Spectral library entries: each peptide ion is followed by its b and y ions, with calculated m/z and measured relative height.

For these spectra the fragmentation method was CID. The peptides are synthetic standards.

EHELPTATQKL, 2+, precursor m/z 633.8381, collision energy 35
260.197   7% [y2]
267.109   13% [b2]
303.648   1% [b5++]
331.198   1% [y6++]
354.172   1% [b6++]
388.255   3% [y3]
396.151   27% [b3]
436.266   1% [y8++]
440.214   2% [b8++]
489.303   14% [y4]
504.243   7% [b9++]
509.235   20% [b4]
560.340   10% [y5]
568.291   42% [b10++]
569.317   28% [y10++]
606.288   19% [b5]
661.388   3% [y6]
707.336   1% [b6]
758.441   100% [y7]
778.373   9% [b7]
871.525   35% [y8]
879.421   8% [b8]
1000.567   25% [y9]
1007.479   14% [b9]
1135.574   1% [b10]
1137.626   1% [y10]

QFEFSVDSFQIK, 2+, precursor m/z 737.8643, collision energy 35
260.197   8% [y2]
276.134   14% [b2]
369.195   1% [y6++]
388.255   39% [y3]
405.177   14% [b3]
418.729   1% [y7++]
462.245   1% [y8++]
535.324   49% [y4]
535.779   49% [y9++]
552.245   7% [b4]
600.301   3% [y10++]
622.356   72% [y5]
639.277   4% [b5]
673.835   3% [y11++]
737.383   2% [y6]
738.346   1% [b6]
836.451   55% [y7]
853.373   7% [b7]
923.483   100% [y8]
940.405   2% [b8]
1070.552   50% [y9]
1087.473   1% [b9]
1199.594   32% [y10]
1215.532   3% [b10]
1328.616   5% [b11]
1346.663   1% [y11]

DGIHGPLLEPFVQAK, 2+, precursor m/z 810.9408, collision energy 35
286.140   1% [b3]
345.682   1% [b7++]
346.208   5% [y3]
402.224   1% [b8++]
423.199   21% [b4]
445.277   5% [y4]
466.266   1% [y8++]
466.745   1% [b9++]
480.220   25% [b5]
515.272   2% [b10++]
522.808   1% [y9++]
571.334   2% [y10++]
577.273   1% [b6]
588.806   2% [b11++]
592.345   3% [y5]
638.340   6% [b12++]
668.375   97% [y12++]
689.398   49% [y6]
690.357   21% [b7]
702.370   3% [b13++]
724.917   3% [y13++]
737.888   8% [b14++]
753.427   100% [y14++]
803.441   18% [b8]
818.441   9% [y7]
931.525   12% [y8]
932.484   42% [b9]
1029.536   1% [b10]
1044.609   3% [y9]
1141.662   63% [y10]
1176.605   8% [b11]
1198.683   84% [y11]
1275.673   14% [b12]
1335.742   3% [y12]
1403.732   10% [b13]
1474.769   5% [b14]

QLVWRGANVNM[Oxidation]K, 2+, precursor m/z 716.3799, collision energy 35
242.150   5% [b2]
294.148   7% [y2]
341.218   11% [b3]
346.673   4% [y6++]
375.184   7% [y7++]
406.232   4% [b7++]
408.191   12% [y3]
453.235   100% [y8++]
463.254   1% [b8++]
507.260   11% [y4]
527.298   6% [b4]
546.274   10% [y9++]
595.809   18% [y10++]
621.302   4% [y5]
643.327   29% [b11++]
652.351   60% [y11++]
683.399   48% [b5]
692.340   15% [y6]
740.420   3% [b6]
749.361   6% [y7]
811.457   6% [b7]
905.462   6% [y8]
925.500   10% [b8]
1024.569   19% [b9]
1091.542   19% [y9]
1138.612   10% [b10]
1190.610   11% [y10]
1285.647   15% [b11]
1303.694   6% [y11]

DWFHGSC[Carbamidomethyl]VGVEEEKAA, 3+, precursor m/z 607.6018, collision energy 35
209.618   1% [y4++]
274.140   1% [y5++]
289.187   3% [y3]
293.624   1% [b4++]
302.114   2% [b2]
322.135   1% [b5++]
338.661   2% [y6++]
388.195   4% [y7++]
416.706   4% [y8++]
418.230   7% [y4]
445.666   2% [b7++]
449.182   1% [b3]
466.240   3% [y9++]
495.200   14% [b8++]
523.711   11% [b9++]
546.255   5% [y10++]
547.272   18% [y5]
573.245   43% [b10++]
586.241   21% [b4]
618.282   1% [y12++]
637.767   17% [b11++]
643.262   2% [b5]
676.315   33% [y6]
686.812   2% [y13++]
702.288   15% [b12++]
730.294   5% [b6]
760.346   7% [y14++]
766.809   13% [b13++]
775.383   7% [y7]
830.857   54% [b14++]
832.405   20% [y8]
853.386   1% [y15++]
866.375   100% [b15++]
890.325   4% [b7]
931.473   1% [y9]
989.393   6% [b8]
1046.415   7% [b9]
1091.504   1% [y10]
1145.483   4% [b10]
1178.536   1% [y11]
1274.526   1% [b11]
1403.568   1% [b12]
1532.611   1% [b13]

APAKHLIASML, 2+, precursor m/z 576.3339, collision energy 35
169.097   1% [b2]
240.134   1% [b3]
253.148   1% [b5++]
263.142   9% [y2]
309.690   1% [b6++]
350.174   4% [y3]
366.232   2% [b7++]
368.229   3% [b4]
392.723   1% [y7++]
401.750   4% [b8++]
421.212   7% [y4]
445.266   20% [b9++]
456.770   1% [y8++]
492.289   6% [y9++]
505.288   2% [b5]
510.787   100% [b10++]
534.296   6% [y5]
540.815   15% [y10++]
618.372   9% [b6]
647.380   1% [y6]
731.456   26% [b7]
784.439   5% [y7]
802.493   19% [b8]
889.525   11% [b9]
912.534   2% [y8]
983.571   3% [y9]
1020.566   2% [b10]
1080.623   1% [y10]

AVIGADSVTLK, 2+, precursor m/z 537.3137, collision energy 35
171.113   6% [b2]
260.197   1% [y2]
284.197   7% [b3]
341.218   3% [b4]
361.245   4% [y3]
367.208   1% [y7++]
395.719   1% [y8++]
412.255   5% [b5]
452.261   100% [y9++]
460.313   1% [y4]
501.795   2% [y10++]
527.282   1% [b6]
547.345   3% [y5]
614.314   1% [b7]
662.372   11% [y6]
713.383   2% [b8]
733.409   9% [y7]
790.430   39% [y8]
814.430   1% [b9]
903.515   27% [y9]
927.515   1% [b10]
1002.583   1% [y10]

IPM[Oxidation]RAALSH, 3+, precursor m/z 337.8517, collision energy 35
156.077   3% [y1]
211.144   1% [b2]
214.119   1% [y4++]
243.109   1% [y2]
257.644   1% [b4++]
293.163   1% [b5++]
327.688   1% [y6++]
328.681   4% [b6++]
356.193   1% [y3]
385.223   1% [b7++]
401.205   8% [y7++]
427.230   1% [y4]
428.739   4% [b8++]
449.732   100% [y8++]
498.267   1% [y5]
514.281   1% [b4]
585.318   1% [b5]
654.368   1% [y6]
656.355   1% [b6]

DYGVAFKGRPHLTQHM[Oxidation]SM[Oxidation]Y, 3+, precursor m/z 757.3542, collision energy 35
279.098   9% [b2]
329.117   5% [y2]
336.119   20% [b3]
391.198   1% [b7++]
416.149   6% [y3]
419.708   1% [b8++]
435.187   7% [b4]
465.178   1% [y7++]
497.759   3% [b9++]
506.225   7% [b5]
521.720   1% [y8++]
546.285   2% [b10++]
563.184   7% [y4]
590.250   1% [y9++]
614.815   3% [b11++]
638.776   4% [y10++]
653.293   14% [b6]
671.357   7% [b12++]
700.243   20% [y5]
716.827   4% [y11++]
745.337   9% [y12++]
781.388   1% [b7]
785.910   20% [b14++]
809.385   19% [y13++]
828.302   6% [y6]
838.409   3% [b8]
854.439   73% [b15++]
882.919   43% [y14++]
918.438   100% [y15++]
927.957   43% [b16++]
929.349   14% [y7]
967.972   4% [y16++]
971.473   13% [b17++]
994.510   3% [b9]
996.483   42% [y17++]
1042.433   3% [y8]
1044.991   2% [b18++]
1091.563   1% [b10]
1179.492   1% [y9]
1228.622   1% [b11]
1276.545   3% [y10]
1341.706   1% [b12]
1432.646   1% [y11]
1442.754   1% [b13]
1489.667   1% [y12]
1570.812   1% [b14]
1707.871   1% [b15]
1764.831   1% [y14]

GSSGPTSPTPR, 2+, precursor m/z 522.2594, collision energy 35
175.119   2% [y1]
232.093   1% [b3]
272.172   20% [y2]
279.156   1% [y5++]
289.114   6% [b4]
329.680   1% [y6++]
373.219   5% [y3]
378.206   39% [y7++]
386.167   1% [b5]
406.717   24% [y8++]
450.233   56% [y9++]
470.272   100% [y4]
487.215   9% [b6]
493.749   7% [y10++]
557.304   32% [y5]
574.247   27% [b7]
658.352   8% [y6]
671.299   2% [b8]
755.405   40% [y7]
772.347   10% [b9]
812.426   14% [y8]
869.400   1% [b10]
899.458   3% [y9]
986.490   1% [y10]

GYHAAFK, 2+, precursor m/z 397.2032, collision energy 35
147.113   11% [y1]
215.098   2% [b4++]
221.092   8% [b2]
287.161   100% [y5++]
294.181   9% [y2]
324.150   3% [b6++]
358.151   24% [b3]
365.218   24% [y3]
368.692   39% [y6++]
429.188   9% [b4]
436.255   39% [y4]
500.225   13% [b5]
573.314   46% [y5]
647.294   25% [b6]
736.378   1% [y6]